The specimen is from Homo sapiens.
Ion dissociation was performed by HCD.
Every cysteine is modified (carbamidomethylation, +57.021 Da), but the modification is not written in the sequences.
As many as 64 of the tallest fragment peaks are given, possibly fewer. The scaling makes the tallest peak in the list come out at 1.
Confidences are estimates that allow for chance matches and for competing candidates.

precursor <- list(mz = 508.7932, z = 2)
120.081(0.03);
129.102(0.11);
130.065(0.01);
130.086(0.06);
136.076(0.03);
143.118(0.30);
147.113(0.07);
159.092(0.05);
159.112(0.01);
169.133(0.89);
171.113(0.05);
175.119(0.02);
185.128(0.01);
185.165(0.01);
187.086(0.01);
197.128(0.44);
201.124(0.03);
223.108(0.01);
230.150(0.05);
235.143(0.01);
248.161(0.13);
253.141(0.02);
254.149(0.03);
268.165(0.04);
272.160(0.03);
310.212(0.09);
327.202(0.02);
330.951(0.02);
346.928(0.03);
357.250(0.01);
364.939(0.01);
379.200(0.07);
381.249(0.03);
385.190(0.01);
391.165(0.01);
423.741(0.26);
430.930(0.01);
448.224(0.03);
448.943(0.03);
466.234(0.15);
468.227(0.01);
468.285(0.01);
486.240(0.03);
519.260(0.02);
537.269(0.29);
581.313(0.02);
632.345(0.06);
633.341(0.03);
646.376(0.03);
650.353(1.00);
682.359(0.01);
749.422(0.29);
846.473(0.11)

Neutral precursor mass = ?
Subtract 1.00728 from the m/z and multiply the result by 2: 1015.572 Da.

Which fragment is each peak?
- y1, 147.113
- y2, 248.161
- y3, 379.200
- y4, 466.234
- y5, 537.269
- y6, 650.353
- y7, 749.422
- y8, 846.473
- y8++, 423.741
- b2, 171.113
- b3, 268.165
- y1-H2O, 129.102
- y1-NH3, 130.086
- y2-H2O, 230.150
- y4-H2O, 448.224
- y5-H2O, 519.260
- y6-H2O, 632.345
- a2, 143.118
- internal PV-CO, 169.133
- internal LA, 185.128
- internal PV, 197.128
- internal LAS-H2O, 254.149
- internal LAS, 272.160
- internal LPV, 310.212
- internal PVLA, 381.249
- internal ASMT, 391.165

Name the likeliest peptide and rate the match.
GLPVLASMTK
Certainty: 0.99